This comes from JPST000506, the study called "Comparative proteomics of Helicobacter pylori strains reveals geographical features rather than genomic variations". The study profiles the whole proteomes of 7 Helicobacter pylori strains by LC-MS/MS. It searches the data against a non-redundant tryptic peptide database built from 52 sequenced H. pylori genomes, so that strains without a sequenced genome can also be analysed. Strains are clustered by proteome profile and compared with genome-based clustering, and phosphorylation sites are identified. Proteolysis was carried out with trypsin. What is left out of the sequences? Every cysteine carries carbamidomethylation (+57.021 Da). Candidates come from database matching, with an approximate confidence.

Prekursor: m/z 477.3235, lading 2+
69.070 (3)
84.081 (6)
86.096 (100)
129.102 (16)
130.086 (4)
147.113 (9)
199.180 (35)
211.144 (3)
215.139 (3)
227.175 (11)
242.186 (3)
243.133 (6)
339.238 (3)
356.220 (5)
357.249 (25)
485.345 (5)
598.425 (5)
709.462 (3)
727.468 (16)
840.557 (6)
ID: ILEIKPLK (99%)
Formula: C46H84N10O11
Backbone bonds with an ion: 6 of 7
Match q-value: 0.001
Stretches of unproven order: P6-L7
Fragment ions: 84.081: K-NH3 immonium; 86.096: L/I immonium; 129.102: y1-H2O; 130.086: y1-NH3; 147.113: y1; 199.180: a2; 211.144: int PL; 215.139: int LE-CO; 227.175: b2; 242.186: y2-H2O; 243.133: int LE; 339.238: y3-H2O; 356.220: b3; 357.249: y3; 485.345: y4; 598.425: y5; 709.462: y6-H2O; 727.468: y6; 840.557: y7